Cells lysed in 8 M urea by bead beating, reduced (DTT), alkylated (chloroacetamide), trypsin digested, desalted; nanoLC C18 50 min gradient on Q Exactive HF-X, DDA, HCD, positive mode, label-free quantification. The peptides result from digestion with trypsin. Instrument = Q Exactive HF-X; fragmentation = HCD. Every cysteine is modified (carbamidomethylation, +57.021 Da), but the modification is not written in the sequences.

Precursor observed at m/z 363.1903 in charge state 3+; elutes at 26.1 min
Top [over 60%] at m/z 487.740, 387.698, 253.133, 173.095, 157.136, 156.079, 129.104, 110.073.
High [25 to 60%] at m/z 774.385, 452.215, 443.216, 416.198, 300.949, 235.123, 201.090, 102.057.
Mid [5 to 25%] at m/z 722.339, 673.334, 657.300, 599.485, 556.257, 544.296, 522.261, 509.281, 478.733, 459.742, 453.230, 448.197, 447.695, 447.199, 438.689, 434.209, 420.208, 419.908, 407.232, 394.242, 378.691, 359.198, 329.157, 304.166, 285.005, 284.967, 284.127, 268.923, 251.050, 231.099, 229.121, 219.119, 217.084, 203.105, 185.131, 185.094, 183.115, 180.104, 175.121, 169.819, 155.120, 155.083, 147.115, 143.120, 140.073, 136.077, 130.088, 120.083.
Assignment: IAETEKYPH
Estimated probability: 99%
Theoretical neutral mass: 1086.5346 Da; Cleavages seen: 8 of 8; Measured neutral mass: 1086.549 Da; Termini: one end was not made by the enzyme; Order not shown by the fragments: none
Interpreted peaks: 102.057 imm E | 110.073 imm H | 136.077 imm Y | 156.079 y(1) | 157.136 a(2) | 173.095 AE-CO internal | 185.131 b(2) | 201.090 AE internal | 203.105 ET-CO internal | 231.099 ET internal | 235.123 y(2)-H2O | 253.133 y(2) | 359.198 TEK internal | 378.691 y(6)-H2O++ | 387.698 y(6)++ | 416.198 y(3) | 443.216 y(7)-H2O++ | 452.215 y(7)++ | 478.733 y(8)-H2O++ | 487.740 y(8)++ | 522.261 TEKY internal | 544.296 y(4) | 673.334 y(5) | 774.385 y(6)